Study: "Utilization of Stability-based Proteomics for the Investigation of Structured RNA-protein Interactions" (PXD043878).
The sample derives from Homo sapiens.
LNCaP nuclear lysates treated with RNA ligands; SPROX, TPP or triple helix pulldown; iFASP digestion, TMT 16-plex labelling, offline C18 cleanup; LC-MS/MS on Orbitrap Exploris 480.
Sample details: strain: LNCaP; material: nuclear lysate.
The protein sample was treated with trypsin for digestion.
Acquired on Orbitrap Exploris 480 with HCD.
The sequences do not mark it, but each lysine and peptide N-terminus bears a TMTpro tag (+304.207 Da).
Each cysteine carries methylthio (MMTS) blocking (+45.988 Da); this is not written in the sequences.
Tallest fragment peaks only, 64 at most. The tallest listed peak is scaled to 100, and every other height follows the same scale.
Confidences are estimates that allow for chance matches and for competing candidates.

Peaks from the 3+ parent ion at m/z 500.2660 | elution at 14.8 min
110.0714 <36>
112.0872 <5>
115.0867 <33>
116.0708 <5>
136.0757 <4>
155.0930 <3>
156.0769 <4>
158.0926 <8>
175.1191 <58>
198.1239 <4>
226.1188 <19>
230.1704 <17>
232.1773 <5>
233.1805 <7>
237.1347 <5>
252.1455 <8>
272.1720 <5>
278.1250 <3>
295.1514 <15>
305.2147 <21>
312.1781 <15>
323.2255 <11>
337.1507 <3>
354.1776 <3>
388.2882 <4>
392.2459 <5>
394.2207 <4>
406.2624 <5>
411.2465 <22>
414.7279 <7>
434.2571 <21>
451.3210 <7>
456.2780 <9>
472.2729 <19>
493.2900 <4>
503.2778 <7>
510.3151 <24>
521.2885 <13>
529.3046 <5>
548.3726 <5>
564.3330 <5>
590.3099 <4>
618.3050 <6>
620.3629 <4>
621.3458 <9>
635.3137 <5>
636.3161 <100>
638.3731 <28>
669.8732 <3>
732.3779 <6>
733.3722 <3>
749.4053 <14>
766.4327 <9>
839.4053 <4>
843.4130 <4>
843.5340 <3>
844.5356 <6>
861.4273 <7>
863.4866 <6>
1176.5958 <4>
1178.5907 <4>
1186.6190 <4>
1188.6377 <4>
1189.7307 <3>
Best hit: ESDPQQVVHR, 0.99
Mass error: -6.6 ppm; Matched intensity: 67%; Cleavages seen: 9 of 9; Protein's organism: Homo sapiens; Observed mass: 1497.776 Da; Peptide ends: one end was not made by the enzyme
Fragment assignments: 175.12 (y1) | 312.18 (y2) | 411.25 (y3) | 510.32 (y4) | 638.37 (y5) | 766.43 (y6) | 863.49 (y7) | 434.26 (b1) | 521.29 (b2) | 636.32 (b3) | 733.37 (b4) | 861.43 (b5) | 158.09 (y1-NH3) | 295.15 (y2-NH3) | 394.22 (y3-NH3) | 621.35 (y5-NH3) | 749.41 (y6-NH3) | 503.28 (b2-H2O) | 618.31 (b3-H2O) | 843.41 (b5-H2O) | 406.26 (a1) | 493.29 (a2) | 198.12 (int(PQ-CO)) | 226.12 (int(PQ)) | 237.13 (int(VH)) | 354.18 (int(PQQ)) | 110.07 (immonium H) | 112.09 (immonium R-NH3) | 305.21 (tag ion)